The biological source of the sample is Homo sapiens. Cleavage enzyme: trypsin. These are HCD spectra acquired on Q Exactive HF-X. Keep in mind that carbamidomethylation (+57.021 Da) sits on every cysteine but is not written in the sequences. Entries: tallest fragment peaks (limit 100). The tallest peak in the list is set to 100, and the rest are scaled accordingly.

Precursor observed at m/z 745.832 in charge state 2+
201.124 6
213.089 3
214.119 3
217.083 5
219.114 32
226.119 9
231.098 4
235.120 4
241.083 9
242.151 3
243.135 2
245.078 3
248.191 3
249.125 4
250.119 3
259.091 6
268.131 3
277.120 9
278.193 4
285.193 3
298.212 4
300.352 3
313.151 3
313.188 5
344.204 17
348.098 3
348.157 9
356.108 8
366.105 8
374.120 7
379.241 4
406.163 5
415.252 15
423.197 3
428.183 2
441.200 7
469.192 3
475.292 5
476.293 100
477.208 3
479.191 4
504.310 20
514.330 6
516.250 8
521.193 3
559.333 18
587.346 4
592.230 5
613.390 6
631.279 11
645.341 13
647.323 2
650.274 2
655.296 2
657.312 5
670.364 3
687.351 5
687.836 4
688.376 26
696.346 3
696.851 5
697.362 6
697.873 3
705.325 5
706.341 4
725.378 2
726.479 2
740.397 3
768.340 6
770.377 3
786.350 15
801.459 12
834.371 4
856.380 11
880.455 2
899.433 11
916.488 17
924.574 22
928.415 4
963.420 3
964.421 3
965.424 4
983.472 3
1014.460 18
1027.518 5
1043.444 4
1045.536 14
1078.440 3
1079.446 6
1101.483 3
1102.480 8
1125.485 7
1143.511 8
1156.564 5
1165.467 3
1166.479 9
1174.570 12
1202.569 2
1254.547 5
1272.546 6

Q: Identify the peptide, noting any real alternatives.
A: AFEEDIET[+79.9663]PPTR[+6.0201], probability 99%

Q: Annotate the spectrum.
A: y3 379.241 | y4 476.293 | y5 657.312 | y6 786.350 | y7 899.433 | y8 1014.460 | y9 1143.511 | y10 1272.546 | b2 219.114 | b3 348.157 | b5 592.230 | y5-H3PO4 559.333 | y6-H3PO4 688.376 | y6-H2O 768.340 | y7-H3PO4 801.459 | y8-H3PO4 916.488 | y9-H3PO4 1045.536 | y9-H2O 1125.485 | y10-H3PO4 1174.570 | y10-H2O 1254.547 | precursor-H3PO4++ 696.851 | int ED-CO 217.083 | int EE-CO 231.098 | int EE-H2O 241.083 | int IE 243.135 | int ED 245.078 | int FE-CO 249.125 | int EE 259.091 | int FE 277.120 | int EED-H2O 356.108 | int EED 374.120 | int FEE 406.163 | int FEED 521.193

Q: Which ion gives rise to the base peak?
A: Peak m/z 476.293 -> y4: the last 4 residues (PPTR), charge 1+.

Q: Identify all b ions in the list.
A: b2, b3 and b5.